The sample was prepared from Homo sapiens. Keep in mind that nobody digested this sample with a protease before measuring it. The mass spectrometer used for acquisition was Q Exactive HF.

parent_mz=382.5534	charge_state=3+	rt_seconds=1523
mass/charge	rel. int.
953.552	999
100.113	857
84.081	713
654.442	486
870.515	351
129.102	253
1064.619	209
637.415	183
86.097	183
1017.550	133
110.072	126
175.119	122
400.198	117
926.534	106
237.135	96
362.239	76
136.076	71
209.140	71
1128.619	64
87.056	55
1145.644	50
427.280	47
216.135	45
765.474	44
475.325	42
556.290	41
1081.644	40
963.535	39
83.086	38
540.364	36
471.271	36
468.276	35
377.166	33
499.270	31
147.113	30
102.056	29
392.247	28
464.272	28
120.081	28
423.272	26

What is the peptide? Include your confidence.
- KM(+15.99)SEPLIRR (confidence 99%)

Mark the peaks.
84.081 = immonium K-NH3; 86.097 = immonium L/I; 102.056 = immonium E; 175.119 = y1; 392.247 = y6^2+; 427.280 = y3-NH3; 540.364 = y4-NH3; 637.415 = y5-NH3; 654.442 = y5; 765.474 = y6-H2O; 870.515 = y7; 953.552 = y8-CH4SO; 1017.550 = y8; 1145.644 = precursor

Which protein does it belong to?
Mesenteric estrogen-dependent adipogenesis protein (MEDAG, Q5VYS4), residues 241 to 249.